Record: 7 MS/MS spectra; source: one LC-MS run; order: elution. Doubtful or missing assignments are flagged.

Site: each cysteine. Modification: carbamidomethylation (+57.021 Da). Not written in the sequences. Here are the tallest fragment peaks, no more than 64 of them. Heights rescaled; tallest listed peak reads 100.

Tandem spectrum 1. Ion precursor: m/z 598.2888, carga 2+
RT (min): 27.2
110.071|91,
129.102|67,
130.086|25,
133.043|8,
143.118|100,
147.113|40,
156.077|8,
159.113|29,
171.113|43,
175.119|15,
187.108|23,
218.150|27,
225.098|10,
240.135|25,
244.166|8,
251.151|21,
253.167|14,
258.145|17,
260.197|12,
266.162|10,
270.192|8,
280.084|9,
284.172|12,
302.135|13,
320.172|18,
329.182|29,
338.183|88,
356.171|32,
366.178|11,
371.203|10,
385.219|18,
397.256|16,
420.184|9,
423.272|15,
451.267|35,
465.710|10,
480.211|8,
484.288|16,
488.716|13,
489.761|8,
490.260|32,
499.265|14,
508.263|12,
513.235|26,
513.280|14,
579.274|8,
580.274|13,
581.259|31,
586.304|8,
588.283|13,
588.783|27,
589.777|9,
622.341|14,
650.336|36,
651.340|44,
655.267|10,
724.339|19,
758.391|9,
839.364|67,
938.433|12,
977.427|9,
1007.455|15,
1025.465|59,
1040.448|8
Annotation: 143.118 a(2), 110.071 Imm-H, 839.364 y(7), 129.102 y(1)-H2O, 1025.465 y(9), 171.113 b(2), 147.113 y(1), 159.113 internal-VS-CO, 513.235 y(9)^2, 130.086 y(1)-NH3, 240.135 b(3)-H2O, 187.108 internal-VS, 724.339 y(6), 258.145 b(3), 1007.455 y(9)-H2O, 302.135 internal-SVD, 938.433 y(8), 508.263 y(4), 284.172 y(2), 371.203 y(3), 225.098 internal-HS, 266.162 y(2)-H2O, 420.184 y(7)^2, 589.777 parent-NH3^2
Plausible peptides:
  AVSVDSEHSHK: secure, 99%
Error: +0.1 ppm
Explained intensity: 50%
Observed mass: 1194.563 Da
Peptide ends: one end was not made by the enzyme

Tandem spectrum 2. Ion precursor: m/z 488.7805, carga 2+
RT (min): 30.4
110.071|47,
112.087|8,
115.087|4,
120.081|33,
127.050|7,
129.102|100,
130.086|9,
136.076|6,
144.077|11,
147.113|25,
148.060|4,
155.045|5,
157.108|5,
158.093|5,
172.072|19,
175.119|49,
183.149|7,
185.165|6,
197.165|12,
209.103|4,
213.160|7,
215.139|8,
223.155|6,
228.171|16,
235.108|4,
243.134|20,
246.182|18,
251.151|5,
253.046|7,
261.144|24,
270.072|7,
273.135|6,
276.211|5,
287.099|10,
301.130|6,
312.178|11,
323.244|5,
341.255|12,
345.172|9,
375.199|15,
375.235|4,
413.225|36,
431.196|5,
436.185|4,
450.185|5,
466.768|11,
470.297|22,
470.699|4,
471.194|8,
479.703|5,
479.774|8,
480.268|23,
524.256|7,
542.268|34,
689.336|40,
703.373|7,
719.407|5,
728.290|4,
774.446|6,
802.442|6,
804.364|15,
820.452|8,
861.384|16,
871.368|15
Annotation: 175.119 y(1), 480.268 parent-NH3^2, 479.774 parent-H2O^2, 820.452 y(8), 112.087 Imm-R-NH3, 703.373 b(7), 802.442 b(8), 774.446 a(8), 158.093 y(1)-NH3, 157.108 y(1)-H2O, 719.407 y(7), 375.235 y(3)
Plausible peptides:
  RTSVGTTVR: favoured, 80%
Observed mass: 975.546 Da

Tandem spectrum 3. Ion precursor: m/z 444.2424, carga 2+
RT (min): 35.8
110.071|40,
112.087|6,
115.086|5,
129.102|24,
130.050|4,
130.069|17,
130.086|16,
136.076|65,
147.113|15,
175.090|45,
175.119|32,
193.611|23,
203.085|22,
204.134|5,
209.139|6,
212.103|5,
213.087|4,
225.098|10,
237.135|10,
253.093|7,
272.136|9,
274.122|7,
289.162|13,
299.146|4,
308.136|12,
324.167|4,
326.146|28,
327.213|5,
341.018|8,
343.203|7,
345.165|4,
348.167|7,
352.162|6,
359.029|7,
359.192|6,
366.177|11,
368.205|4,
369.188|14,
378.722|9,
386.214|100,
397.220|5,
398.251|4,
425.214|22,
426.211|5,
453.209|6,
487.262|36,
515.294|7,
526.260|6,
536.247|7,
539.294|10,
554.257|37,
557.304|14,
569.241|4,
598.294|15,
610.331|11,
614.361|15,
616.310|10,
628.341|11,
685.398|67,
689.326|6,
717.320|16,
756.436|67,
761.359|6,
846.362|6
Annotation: 685.398 y(6), 756.436 y(7), 175.090 a(2), 129.102 y(1)-H2O, 203.085 b(2), 130.086 y(1)-NH3, 147.113 y(1), 614.361 y(5), 369.188 internal-RPD, 378.722 y(7)^2, 515.294 y(4), 343.203 y(6)^2, 274.122 b(3), 112.087 Imm-R-NH3, 359.192 y(3), 327.213 internal-AVR, 398.251 internal-AAVR
Plausible peptides:
  MAAVRPDK: secure, 99%
Error: +0.9 ppm
Explained intensity: 33%
Observed mass: 886.470 Da
Peptide ends: one end was not made by the enzyme

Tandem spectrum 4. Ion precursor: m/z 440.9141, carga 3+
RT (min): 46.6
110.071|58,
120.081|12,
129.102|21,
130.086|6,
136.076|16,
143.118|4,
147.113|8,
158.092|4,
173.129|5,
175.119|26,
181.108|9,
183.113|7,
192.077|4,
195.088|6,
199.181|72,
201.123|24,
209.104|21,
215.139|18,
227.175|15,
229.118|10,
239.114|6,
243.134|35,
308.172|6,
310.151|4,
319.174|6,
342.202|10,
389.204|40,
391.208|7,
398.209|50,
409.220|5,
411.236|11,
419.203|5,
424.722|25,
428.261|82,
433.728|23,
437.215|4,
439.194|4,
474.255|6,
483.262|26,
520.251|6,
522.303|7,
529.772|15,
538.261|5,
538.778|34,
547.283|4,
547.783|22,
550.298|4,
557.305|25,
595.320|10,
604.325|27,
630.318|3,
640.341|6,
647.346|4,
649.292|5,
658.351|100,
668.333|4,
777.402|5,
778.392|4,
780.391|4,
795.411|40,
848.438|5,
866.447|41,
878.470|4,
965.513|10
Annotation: 658.351 y(6), 428.261 y(4), 199.181 a(2), 110.071 Imm-H, 398.209 y(7)^2, 866.447 y(8), 389.204 y(7)-H2O^2, 795.411 y(7), 243.134 internal-LE, 538.778 y(10)-H2O^2, 604.325 y(11)^2, 175.119 y(1), 483.262 y(9)^2, 424.722 y(8)-H2O^2, 557.305 y(5), 201.123 internal-EV-CO, 433.728 y(8)^2, 547.783 y(10)^2, 209.104 internal-AH, 215.139 internal-LE-CO, 227.175 b(2), 411.236 y(4)-NH3, 965.513 y(9), 342.202 internal-LEV, 595.320 y(11)-H2O^2, 229.118 internal-EV, 181.108 internal-AH-CO, 474.255 y(9)-H2O^2, 239.114 internal-HT, 640.341 y(6)-H2O, 308.172 internal-VAH, 409.220 internal-VAHT, 777.402 y(7)-H2O, 848.438 y(8)-H2O, 437.215 internal-EVAH, 158.092 y(1)-NH3, 310.151 internal-AHT, 439.194 internal-AHTE
Plausible peptides:
  ILEVAHTEPGVR: secure, 99%
Error: +0.5 ppm
Explained intensity: 84%
Observed mass: 1319.720 Da
Peptide ends: one end was not made by the enzyme

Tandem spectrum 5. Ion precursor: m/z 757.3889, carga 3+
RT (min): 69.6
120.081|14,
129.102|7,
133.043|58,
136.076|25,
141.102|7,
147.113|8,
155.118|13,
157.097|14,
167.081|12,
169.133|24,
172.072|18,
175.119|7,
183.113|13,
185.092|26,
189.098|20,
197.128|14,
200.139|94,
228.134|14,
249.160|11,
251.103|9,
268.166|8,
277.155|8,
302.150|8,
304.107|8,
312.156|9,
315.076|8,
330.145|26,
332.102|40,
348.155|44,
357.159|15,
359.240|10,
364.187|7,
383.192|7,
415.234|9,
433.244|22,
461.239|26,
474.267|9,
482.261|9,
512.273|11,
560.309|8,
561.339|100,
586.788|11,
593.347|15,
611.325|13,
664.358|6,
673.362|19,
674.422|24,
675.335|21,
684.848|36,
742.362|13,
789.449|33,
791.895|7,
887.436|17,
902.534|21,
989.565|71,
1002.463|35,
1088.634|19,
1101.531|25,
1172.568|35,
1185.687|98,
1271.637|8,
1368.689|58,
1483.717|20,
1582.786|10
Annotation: 200.139 a(2), 1368.689 y(12), 348.155 internal-PSY, 684.848 y(12)^2, 1002.463 y(8), 1172.568 y(10), 330.145 internal-PSY-H2O, 461.239 internal-IPSY, 1101.531 y(9), 136.076 Imm-Y, 675.335 internal-PSYIVD, 1483.717 y(13), 887.436 y(7), 228.134 b(2), 120.081 Imm-F, 742.362 y(13)^2, 611.325 y(5), 586.788 y(10)^2, 359.240 y(3), 1582.786 y(14), 312.156 internal-VDP, 474.267 y(4), 482.261 internal-PVAVD, 268.166 internal-PVA, 1271.637 y(11), 560.309 internal-PSYIV, 383.192 internal-DPVA, 364.187 internal-SYI, 175.119 y(1), 791.895 y(14)^2
Plausible peptides:
  NIPSYIVDPVAVDEFHDIAR: secure, 99%
Error: +3.1 ppm
Explained intensity: 44%
Observed mass: 2269.145 Da
Peptide ends: one end was not made by the enzyme

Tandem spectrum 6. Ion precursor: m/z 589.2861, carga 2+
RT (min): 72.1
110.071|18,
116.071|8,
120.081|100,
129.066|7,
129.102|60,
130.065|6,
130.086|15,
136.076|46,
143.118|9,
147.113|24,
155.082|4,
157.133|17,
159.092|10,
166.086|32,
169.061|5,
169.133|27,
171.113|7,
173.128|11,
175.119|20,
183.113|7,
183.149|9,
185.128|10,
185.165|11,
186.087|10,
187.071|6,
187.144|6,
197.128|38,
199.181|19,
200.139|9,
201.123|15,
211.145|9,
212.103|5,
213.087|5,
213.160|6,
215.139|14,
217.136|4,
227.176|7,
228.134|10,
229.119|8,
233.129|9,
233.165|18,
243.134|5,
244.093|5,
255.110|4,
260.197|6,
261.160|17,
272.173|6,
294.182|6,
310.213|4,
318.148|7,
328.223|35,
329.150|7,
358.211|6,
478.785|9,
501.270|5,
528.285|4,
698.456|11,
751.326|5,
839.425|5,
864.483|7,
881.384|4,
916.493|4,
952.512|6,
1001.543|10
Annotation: 120.081 Imm-F, 166.086 y(1), 261.160 y(2)-H2O, 159.092 Imm-W, 186.087 b(2), 169.061 b(2)-NH3, 881.384 b(9)-H2O
Plausible peptides:
  GQGPTWANSLF: uncertain, 40%
Observed mass: 1176.558 Da

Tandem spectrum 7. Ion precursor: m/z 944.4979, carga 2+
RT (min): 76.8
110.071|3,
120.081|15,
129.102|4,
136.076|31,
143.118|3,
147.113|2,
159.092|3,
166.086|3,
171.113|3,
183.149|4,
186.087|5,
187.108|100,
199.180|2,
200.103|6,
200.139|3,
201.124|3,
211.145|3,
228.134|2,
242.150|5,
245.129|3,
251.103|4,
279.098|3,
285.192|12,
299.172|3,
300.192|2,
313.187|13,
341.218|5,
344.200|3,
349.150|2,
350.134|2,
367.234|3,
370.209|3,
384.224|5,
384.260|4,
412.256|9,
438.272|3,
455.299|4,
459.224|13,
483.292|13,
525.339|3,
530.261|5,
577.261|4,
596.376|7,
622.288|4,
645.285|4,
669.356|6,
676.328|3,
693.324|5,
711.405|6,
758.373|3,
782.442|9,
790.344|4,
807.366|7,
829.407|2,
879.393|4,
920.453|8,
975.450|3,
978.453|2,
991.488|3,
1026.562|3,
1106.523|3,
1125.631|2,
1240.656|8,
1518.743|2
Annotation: 187.108 y(2), 136.076 Imm-Y, 120.081 Imm-F, 459.224 internal-PFVD, 483.292 b(6), 313.187 b(4), 285.192 a(4), 412.256 b(5), 782.442 b(9), 1240.656 b(13), 596.376 b(7), 200.103 b(3), 711.405 b(8), 341.218 internal-AGIV, 186.087 internal-AN, 242.150 internal-AGI, 693.324 internal-PFVDYA, 455.299 a(6), 384.260 a(5), 251.103 internal-DY-CO, 183.149 internal-IP-CO, 622.288 internal-PFVDY, 279.098 internal-DY, 1026.562 b(11), 143.118 internal-GI-CO, 299.172 internal-ANI, 991.488 y(9)-H2O, 245.129 internal-PF, 344.200 internal-PFV, 211.145 internal-IP, 171.113 internal-GI, 200.139 internal-NI-CO, 228.134 internal-NI, 1125.631 b(12), 300.192 y(3), 349.150 internal-YAN, 350.134 internal-DYA
Plausible peptides:
  AAGIVAIDAPFVDYANIPA: secure, 99%
Error: +1.8 ppm
Explained intensity: 77%
Observed mass: 1886.981 Da
Peptide ends: one end was not made by the enzyme

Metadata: Enzyme used for proteolysis: trypsin. Recorded with HCD fragmentation (instrument: Orbitrap Exploris 480).